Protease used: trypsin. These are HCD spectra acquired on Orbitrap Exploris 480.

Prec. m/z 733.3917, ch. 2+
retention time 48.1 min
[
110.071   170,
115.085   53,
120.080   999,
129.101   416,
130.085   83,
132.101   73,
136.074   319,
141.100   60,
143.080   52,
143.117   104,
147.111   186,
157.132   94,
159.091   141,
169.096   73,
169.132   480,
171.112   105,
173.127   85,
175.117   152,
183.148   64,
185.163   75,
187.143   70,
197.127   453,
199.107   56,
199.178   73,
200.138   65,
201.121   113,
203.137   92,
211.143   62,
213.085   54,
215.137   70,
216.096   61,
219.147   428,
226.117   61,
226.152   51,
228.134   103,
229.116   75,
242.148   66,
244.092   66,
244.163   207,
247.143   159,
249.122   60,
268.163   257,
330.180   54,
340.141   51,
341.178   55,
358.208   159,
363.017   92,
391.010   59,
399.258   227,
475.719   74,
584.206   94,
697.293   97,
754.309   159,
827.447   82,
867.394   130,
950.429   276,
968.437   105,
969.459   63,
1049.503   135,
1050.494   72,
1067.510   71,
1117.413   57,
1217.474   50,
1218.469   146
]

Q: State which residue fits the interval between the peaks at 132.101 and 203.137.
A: Gap of 71.036 observed, consistent with residue mass 71.037 for alanine (A).

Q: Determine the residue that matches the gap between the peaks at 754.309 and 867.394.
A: With a residue mass of 113.084, leucine or isoleucine (L/I) matches the gap of 113.085.

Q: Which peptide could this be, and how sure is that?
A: AMHDELGITVPVAL
Reliability: 0.99
Also possible: none close

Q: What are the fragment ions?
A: 110.07 imm. H, 132.10 y1, 203.14 y2, 340.14 b3, 399.26 y4, 475.72 b9-18^2+, 584.21 b5, 697.29 b6, 754.31 b7, 867.39 b8, 950.43 b9-18, 968.44 b9, 1049.50 b10-18, 1067.51 b10

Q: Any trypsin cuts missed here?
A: No missed cleavages.

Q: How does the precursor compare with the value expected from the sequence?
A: From the calculated m/z, 733.3896, an error of +2.9 ppm follows.

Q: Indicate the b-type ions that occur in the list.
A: b3, b5, b6, b7, b8, b9 and b10.

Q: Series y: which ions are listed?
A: y1, y2 and y4.